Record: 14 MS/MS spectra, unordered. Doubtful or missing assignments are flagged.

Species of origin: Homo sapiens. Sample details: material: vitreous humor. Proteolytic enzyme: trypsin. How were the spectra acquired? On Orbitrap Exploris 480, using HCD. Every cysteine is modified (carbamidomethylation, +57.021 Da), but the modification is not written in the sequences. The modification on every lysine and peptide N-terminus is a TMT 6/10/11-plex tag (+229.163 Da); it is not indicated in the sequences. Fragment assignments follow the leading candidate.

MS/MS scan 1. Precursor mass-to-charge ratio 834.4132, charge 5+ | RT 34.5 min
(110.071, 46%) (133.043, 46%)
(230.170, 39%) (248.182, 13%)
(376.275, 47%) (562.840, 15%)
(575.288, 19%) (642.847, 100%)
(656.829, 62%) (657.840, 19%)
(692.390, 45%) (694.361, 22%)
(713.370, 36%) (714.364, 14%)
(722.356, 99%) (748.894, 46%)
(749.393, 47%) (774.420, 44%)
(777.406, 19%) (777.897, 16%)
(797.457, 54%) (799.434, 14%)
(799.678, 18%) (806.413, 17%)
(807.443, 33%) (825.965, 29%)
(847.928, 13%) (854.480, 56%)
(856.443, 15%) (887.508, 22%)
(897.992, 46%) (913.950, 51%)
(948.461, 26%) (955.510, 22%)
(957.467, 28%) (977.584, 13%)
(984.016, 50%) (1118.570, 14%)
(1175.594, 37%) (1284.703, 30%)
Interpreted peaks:
mz,ion
376.275,y1 +K
562.840,y5(2+)
1284.703,y6 +C
642.847,y6(2+)
692.390,y7(2+) +V
797.457,y9(2+) +PL
825.965,y10(2+) +G
854.480,y11(2+) +G
897.992,y12(2+) +S
955.510,y13(2+) +D
984.016,y14(2+) +G
774.420,b5
887.508,b6 +L
1118.570,b8 +CA
1175.594,b9 +G
656.829,b10(2+) +H
713.370,b11(2+) +L
748.894,b12(2+) +A
777.406,b13(2+) +G
856.443,b15(2+) +GT
913.950,b16(2+) +D
957.467,b17(2+) +S
847.928,b15-NH3(2+)
948.461,b17-H2O(2+)
110.071,imm H
133.043,imm C(cam)
230.170,tag ion
749.393,b12(2+)+i
Best candidate: VQSTELCAGHLAGGTDSCQGDSGGPLVCFEKDK [99%]
PTMs: only the fixed ones
Calculated monoisotopic mass: 4167.0280 Da
Precursor neutral mass: 4167.030 Da

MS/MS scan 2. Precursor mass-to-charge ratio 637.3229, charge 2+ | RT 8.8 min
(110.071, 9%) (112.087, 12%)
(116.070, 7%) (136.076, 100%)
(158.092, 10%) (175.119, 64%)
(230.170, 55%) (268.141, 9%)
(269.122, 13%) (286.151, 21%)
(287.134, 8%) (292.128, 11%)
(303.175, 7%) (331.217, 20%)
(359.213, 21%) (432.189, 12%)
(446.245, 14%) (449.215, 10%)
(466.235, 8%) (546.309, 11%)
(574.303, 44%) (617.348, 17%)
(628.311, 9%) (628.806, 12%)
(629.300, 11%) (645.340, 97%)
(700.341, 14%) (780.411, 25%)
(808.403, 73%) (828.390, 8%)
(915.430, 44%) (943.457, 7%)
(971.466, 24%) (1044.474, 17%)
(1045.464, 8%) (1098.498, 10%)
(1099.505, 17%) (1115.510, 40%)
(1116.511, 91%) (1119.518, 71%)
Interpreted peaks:
mz,ion
175.119,y1 +R
303.175,y2 +Q
466.235,y3 +Y
629.300,y4 +Y
700.341,y5 +A
828.390,y6 +Q
915.430,y7 +S
359.213,b1 +E
446.245,b2 +S
574.303,b3 +Q
645.340,b4 +A
808.403,b5 +Y
971.466,b6 +Y
158.092,y1-NH3
286.151,y2-NH3
449.215,y3-NH3
331.217,a1
546.309,a3
617.348,a4
780.411,a5
628.311,p-H2O(2+)
628.806,p-NH3(2+)
269.122,int(SQA-H2O)
287.134,int(SQA)
292.128,int(YQ)
112.087,imm R-NH3
136.076,imm Y
230.170,tag ion
Best candidate: ESQAYYQR [99%]
PTMs: only the fixed ones
Calculated monoisotopic mass: 1272.6302 Da
Precursor neutral mass: 1272.631 Da

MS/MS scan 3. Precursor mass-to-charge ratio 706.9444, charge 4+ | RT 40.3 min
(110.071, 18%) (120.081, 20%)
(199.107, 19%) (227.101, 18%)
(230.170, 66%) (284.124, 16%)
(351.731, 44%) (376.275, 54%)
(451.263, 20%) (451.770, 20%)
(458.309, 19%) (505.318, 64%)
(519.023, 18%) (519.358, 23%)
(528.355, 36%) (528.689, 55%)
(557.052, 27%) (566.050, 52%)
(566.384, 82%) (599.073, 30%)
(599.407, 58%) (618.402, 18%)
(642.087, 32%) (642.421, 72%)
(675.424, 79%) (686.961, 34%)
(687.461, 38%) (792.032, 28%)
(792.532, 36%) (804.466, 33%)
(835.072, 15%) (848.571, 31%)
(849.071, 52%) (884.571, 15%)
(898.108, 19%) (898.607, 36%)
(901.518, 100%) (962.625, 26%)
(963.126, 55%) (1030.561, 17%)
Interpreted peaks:
mz,ion
376.275,y1 +K
505.318,y2 +E
618.402,y3 +L
675.424,y4 +G
804.466,y5 +E
901.518,y6 +P
451.263,y6(2+)
1030.561,y7 +E
351.731,b2(2+) +KD
686.961,b6(2+)
458.309,b6(3+)
792.032,b8(2+) +PL
528.355,b8(3+)
848.571,b9(2+) +L
566.050,b9(3+)
898.108,b10(2+) +V
599.073,b10(3+)
962.625,b11(2+) +E
642.087,b11(3+)
199.107,int(EP-CO)
227.101,int(EP)
284.124,int(PEG)
230.170,tag ion
528.689,b8(3+)+i
566.384,b9(3+)+i
599.407,b10(3+)+i
642.421,b11(3+)+i
687.461,b6(2+)+i
792.532,b8(2+)+i
849.071,b9(2+)+i
898.607,b10(2+)+i
963.126,b11(2+)+i
Best candidate: KDTVIKPLLVEPEGLEK [99%]
PTMs: only the fixed ones
Calculated monoisotopic mass: 2823.7497 Da
Precursor neutral mass: 2823.748 Da

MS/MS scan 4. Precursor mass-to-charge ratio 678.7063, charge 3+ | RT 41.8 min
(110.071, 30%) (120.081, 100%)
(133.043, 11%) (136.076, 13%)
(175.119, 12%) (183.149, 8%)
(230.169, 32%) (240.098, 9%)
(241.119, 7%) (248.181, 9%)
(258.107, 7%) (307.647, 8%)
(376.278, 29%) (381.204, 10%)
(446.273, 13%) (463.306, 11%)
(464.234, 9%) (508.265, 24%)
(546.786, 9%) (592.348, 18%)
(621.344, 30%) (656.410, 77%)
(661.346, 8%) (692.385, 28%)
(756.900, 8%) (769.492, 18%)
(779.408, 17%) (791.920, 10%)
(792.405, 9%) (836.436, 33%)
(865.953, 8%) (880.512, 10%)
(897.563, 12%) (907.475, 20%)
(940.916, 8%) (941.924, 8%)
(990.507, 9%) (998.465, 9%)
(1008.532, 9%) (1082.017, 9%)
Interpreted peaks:
mz,ion
175.119,y1 +R
446.273,y4 +TGL
656.410,y6 +PL
769.492,y7 +L
897.563,y8 +Q
508.265,b2 +YD
621.344,b3 +L
692.385,b4 +A
779.408,b5 +S
836.436,b6 +G
907.475,b7 +A
1008.532,b8 +T
880.512,y8-NH3
990.507,b8-H2O
240.098,int(EQ-H2O)
258.107,int(EQ)
136.076,imm Y
230.169,tag ion
Best candidate: YDLASGATEQLPLTGLR [99%]
PTMs: only the fixed ones
Calculated monoisotopic mass: 2033.0996 Da
Precursor neutral mass: 2033.097 Da

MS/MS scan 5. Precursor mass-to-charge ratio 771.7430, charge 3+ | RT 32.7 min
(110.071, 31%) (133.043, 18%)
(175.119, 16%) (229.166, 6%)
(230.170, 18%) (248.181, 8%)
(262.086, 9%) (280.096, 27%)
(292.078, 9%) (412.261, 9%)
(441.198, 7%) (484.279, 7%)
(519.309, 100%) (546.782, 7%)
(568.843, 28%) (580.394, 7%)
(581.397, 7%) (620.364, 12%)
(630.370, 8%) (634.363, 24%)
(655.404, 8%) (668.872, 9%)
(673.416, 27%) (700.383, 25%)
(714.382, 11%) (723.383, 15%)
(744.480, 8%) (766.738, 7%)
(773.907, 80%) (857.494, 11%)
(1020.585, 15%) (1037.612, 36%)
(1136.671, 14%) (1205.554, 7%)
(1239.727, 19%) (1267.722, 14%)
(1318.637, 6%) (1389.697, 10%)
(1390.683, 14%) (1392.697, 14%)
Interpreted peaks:
mz,ion
175.119,y1 +R
630.370,b4
857.494,b7 +LGG
110.071,imm H
230.170,tag ion
Best candidate: SLAELGGHLDQQVEEFRR [60%]
Precursor neutral mass: 2312.207 Da

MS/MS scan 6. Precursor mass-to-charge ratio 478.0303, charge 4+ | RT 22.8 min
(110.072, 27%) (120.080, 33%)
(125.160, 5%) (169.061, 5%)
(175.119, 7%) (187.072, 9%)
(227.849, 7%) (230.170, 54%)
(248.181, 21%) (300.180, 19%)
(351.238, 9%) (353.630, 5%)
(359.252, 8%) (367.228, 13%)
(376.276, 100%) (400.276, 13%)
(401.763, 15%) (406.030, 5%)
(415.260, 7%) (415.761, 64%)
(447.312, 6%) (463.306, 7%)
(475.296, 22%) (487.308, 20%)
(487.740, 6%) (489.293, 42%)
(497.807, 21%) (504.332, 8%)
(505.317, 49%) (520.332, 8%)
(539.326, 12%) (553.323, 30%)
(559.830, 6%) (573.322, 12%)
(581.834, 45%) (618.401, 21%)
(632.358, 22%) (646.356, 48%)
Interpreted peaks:
mz,ion
376.276,y1 +K
505.317,y2 +E
618.401,y3 +L
351.238,b2(2+) +KN
415.761,b3(2+) +E
489.293,b4(2+) +F
553.323,b5(2+) +Q
581.834,b6(2+) +G
646.356,b7(2+) +E
359.252,y1-NH3
487.308,y2-H2O
573.322,b6-NH3(2+)
169.061,int(GE-H2O)
187.072,int(GE)
120.080,imm F
230.170,tag ion
Best candidate: KNEFQGELEK [99%]
PTMs: only the fixed ones
Calculated monoisotopic mass: 1908.0925 Da
Precursor neutral mass: 1908.092 Da

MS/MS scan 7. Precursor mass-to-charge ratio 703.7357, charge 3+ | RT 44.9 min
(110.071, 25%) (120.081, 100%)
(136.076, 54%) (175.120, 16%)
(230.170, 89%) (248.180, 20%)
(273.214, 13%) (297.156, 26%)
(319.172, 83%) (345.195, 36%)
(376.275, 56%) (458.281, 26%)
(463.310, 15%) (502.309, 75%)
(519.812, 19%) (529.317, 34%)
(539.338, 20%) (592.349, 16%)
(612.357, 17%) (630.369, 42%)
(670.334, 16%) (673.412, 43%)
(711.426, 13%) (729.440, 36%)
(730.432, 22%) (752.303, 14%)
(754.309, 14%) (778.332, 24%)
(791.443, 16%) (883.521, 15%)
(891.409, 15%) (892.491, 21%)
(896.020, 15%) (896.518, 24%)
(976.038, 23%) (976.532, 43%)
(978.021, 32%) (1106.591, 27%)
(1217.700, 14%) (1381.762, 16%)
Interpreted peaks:
mz,ion
175.120,y1 +R
319.172,y3 +SG
791.443,y5 +KD
502.309,y7(2+) +VL
1217.700,y9 +VD
345.195,b1 +D
458.281,b2 +L
529.317,b3 +A
630.369,b4 +T
729.440,b5 +V
892.491,b6 +Y
1106.591,b8 +VD
896.020,b12(2+)
612.357,b4-H2O
711.426,b5-H2O
673.412,int(LKDS)
136.076,imm Y
230.170,tag ion
896.518,b12(2+)+i
Best candidate: DLATVYVDVLKDSGR [99%]
PTMs: only the fixed ones
Calculated monoisotopic mass: 2108.1883 Da
Precursor neutral mass: 2108.185 Da

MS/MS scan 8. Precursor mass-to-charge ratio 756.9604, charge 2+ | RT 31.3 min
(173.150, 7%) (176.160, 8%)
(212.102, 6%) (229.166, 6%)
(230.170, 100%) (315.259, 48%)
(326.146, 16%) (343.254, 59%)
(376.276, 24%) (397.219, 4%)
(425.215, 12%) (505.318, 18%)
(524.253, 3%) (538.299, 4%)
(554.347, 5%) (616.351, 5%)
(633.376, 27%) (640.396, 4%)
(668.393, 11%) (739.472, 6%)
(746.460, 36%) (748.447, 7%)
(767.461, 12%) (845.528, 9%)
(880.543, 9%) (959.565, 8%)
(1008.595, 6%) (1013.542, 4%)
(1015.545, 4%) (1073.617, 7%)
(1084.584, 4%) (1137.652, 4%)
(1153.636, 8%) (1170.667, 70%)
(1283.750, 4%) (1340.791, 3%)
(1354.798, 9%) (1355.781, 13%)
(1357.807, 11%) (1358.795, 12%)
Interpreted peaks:
mz,ion
376.276,y1 +K
505.318,y2 +E
633.376,y3 +Q
746.460,y4 +L
845.528,y5 +V
959.565,y6 +N
1073.617,y7 +N
1170.667,y8 +P
343.254,b1 +L
554.347,b3 +PN
668.393,b4 +N
767.461,b5 +V
880.543,b6 +L
1008.595,b7 +Q
1137.652,b8 +E
616.351,y3-NH3
1153.636,y8-NH3
315.259,a1
640.396,a4
748.447,p-NH3(2+)
212.102,int(PN)
326.146,int(PNN)
425.215,int(PNNV)
538.299,int(PNNVL)
230.170,tag ion
Best candidate: LPNNVLQEK [99%]
PTMs: only the fixed ones
Calculated monoisotopic mass: 1511.9077 Da
Precursor neutral mass: 1511.906 Da

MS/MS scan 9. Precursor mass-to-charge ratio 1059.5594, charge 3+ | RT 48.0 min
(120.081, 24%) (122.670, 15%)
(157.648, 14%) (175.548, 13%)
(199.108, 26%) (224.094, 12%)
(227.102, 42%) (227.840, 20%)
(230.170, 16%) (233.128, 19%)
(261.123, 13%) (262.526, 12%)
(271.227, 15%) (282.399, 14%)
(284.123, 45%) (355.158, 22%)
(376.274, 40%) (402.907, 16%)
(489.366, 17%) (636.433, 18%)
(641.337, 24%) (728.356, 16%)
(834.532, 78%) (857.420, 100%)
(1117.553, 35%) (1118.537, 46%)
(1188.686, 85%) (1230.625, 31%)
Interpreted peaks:
mz,ion
376.274,y1 +K
489.366,y2 +L
636.433,y3 +F
834.532,y5 +PT
1188.686,y8 +PEQ
641.337,b5
857.420,b7 +SE
1117.553,b9 +PY
1230.625,b10 +I
199.108,int(TP)
227.102,int(PE)
233.128,int(PY-CO)
261.123,int(PY)
284.123,int(GPE)
120.081,imm F
230.170,tag ion
Best candidate: GAGPESEPYIFQTPEGVPEQPTFLK [90%]
PTMs: only the fixed ones
Calculated monoisotopic mass: 3175.6483 Da
Precursor neutral mass: 3175.656 Da

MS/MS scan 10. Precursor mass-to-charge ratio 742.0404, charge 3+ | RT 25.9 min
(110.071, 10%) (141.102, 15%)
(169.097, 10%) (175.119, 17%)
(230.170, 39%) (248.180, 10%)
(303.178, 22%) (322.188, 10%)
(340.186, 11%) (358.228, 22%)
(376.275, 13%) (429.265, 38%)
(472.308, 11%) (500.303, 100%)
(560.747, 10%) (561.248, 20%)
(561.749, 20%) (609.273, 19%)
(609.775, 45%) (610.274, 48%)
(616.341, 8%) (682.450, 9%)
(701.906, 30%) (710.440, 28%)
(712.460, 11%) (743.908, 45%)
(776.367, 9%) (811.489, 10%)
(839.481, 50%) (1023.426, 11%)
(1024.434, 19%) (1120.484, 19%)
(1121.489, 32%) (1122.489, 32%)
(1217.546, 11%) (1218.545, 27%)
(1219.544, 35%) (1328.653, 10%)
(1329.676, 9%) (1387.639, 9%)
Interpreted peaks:
mz,ion
175.119,y1 +R
303.178,y2 +Q
616.341,y5 +ALE
776.367,y6 +C
1023.426,y8 +SC
1120.484,y9 +P
560.747,y9(2+)
1217.546,y10 +P
609.273,y10(2+)
358.228,b1 +Q
429.265,b2 +A
500.303,b3 +A
710.440,b5 +PL
839.481,b6 +E
472.308,a3
811.489,a6
141.102,int(AP-CO)
169.097,int(AP)
340.186,int(PLE)
230.170,tag ion
Best candidate: QAAPLEPAPPSCCALEQR [99%]
PTMs: only the fixed ones
Calculated monoisotopic mass: 2223.0979 Da
Precursor neutral mass: 2223.099 Da

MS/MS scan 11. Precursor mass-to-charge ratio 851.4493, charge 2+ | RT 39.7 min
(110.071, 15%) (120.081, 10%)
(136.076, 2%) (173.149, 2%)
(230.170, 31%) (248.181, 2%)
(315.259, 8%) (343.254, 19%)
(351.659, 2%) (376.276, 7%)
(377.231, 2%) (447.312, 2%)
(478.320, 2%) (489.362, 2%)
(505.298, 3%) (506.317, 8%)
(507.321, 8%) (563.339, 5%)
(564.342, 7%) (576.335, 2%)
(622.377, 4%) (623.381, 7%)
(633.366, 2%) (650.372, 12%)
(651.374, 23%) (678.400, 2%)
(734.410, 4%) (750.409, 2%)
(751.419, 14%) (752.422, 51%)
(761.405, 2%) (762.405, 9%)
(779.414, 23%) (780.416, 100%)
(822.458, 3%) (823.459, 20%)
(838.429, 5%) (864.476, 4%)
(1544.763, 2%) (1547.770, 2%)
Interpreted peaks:
mz,ion
376.276,y1 +K
447.312,y2 +A
678.400,y5 +GSS
864.476,y6 +W
505.298,b2 +FQ
576.335,b3 +A
838.429,b5 +FD
120.081,imm F
230.170,tag ion
Best candidate: FQAFDWGSSAK [90%]
PTMs: only the fixed ones
Calculated monoisotopic mass: 1700.8928 Da
Precursor neutral mass: 1700.884 Da

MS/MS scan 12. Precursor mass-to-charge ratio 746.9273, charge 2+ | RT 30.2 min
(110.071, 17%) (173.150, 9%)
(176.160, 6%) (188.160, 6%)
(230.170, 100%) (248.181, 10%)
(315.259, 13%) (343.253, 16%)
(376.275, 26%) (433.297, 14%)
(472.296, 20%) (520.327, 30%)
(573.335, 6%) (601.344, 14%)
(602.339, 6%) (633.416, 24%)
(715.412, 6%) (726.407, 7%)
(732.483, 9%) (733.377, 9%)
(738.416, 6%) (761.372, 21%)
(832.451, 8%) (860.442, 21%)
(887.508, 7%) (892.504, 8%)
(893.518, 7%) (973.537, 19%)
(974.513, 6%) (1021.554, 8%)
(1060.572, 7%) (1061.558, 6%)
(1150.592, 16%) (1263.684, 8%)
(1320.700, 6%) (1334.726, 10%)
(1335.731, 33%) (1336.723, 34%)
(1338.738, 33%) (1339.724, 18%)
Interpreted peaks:
mz,ion
376.275,y1 +K
433.297,y2 +G
520.327,y3 +S
633.416,y4 +L
732.483,y5 +V
892.504,y6 +C
1021.554,y7 +E
1150.592,y8 +E
343.253,b1 +I
472.296,b2 +E
601.344,b3 +E
761.372,b4 +C
860.442,b5 +V
973.537,b6 +L
1060.572,b7 +S
315.259,a1
573.335,a3
733.377,a4
738.416,p-NH3(2+)
230.170,tag ion
Best candidate: IEECVLSGK [99%]
PTMs: only the fixed ones
Calculated monoisotopic mass: 1491.8373 Da
Precursor neutral mass: 1491.840 Da

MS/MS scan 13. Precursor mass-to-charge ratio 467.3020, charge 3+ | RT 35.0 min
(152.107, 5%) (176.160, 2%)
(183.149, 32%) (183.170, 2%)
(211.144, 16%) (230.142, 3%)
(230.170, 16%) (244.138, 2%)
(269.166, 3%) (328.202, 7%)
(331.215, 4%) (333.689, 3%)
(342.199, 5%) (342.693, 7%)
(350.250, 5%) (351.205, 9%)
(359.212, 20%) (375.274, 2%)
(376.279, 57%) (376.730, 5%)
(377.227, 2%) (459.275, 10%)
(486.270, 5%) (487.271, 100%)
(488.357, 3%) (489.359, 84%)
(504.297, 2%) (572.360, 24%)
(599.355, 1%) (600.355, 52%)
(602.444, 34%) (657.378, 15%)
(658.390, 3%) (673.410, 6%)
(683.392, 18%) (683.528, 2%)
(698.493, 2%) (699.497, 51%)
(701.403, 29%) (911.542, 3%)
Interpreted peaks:
mz,ion
376.279,y1 +K
489.359,y2 +I
602.444,y3 +L
699.497,y4 +P
350.250,y4(2+)
359.212,b1 +E
487.271,b2 +Q
600.355,b3 +L
701.403,b4 +T
911.542,b6 +PL
683.392,b4-H2O
331.215,a1
459.275,a2
572.360,a3
673.410,a4
183.149,int(PL-CO)
211.144,int(PL)
230.170,tag ion
Best candidate: EQLTPLIK [99%]
PTMs: only the fixed ones
Calculated monoisotopic mass: 1398.8852 Da
Precursor neutral mass: 1398.884 Da

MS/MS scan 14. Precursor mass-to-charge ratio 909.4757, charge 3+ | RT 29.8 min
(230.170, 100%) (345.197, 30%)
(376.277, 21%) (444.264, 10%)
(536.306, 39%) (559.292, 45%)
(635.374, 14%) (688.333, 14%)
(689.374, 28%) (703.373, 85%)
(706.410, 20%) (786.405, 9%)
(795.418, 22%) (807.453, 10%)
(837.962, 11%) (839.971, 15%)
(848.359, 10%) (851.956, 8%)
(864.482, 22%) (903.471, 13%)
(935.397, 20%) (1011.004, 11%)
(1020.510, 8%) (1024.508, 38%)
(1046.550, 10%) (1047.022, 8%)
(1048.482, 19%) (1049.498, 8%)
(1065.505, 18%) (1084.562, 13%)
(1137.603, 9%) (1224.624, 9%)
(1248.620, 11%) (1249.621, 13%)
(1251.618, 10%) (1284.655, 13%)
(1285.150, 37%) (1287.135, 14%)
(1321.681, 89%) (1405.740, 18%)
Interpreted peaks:
mz,ion
376.277,y1 +K
536.306,y2 +C
635.374,y3 +V
706.410,y4 +A
807.453,y5 +T
864.482,y6 +G
1024.508,y7 +C
1137.603,y8 +I
1224.624,y9 +S
1321.681,y10 +P
839.971,y11(2+) +K
1084.562,y15(2+)
345.197,b1 +D
444.264,b2 +V
559.292,b3 +D
688.333,b4 +E
848.359,b5 +C
935.397,b6 +S
1048.482,b7 +L
1405.740,b8 +K
703.373,b8(2+)
795.418,b10(2+) +PS
851.956,b11(2+) +I
1011.004,b14(2+) +CGT
786.405,b10-H2O(2+)
903.471,p-H2O(3+)
230.170,tag ion
Best candidate: DVDECSLKPSICGTAVCK [99%]
PTMs: only the fixed ones
Calculated monoisotopic mass: 2725.4057 Da
Precursor neutral mass: 2725.405 Da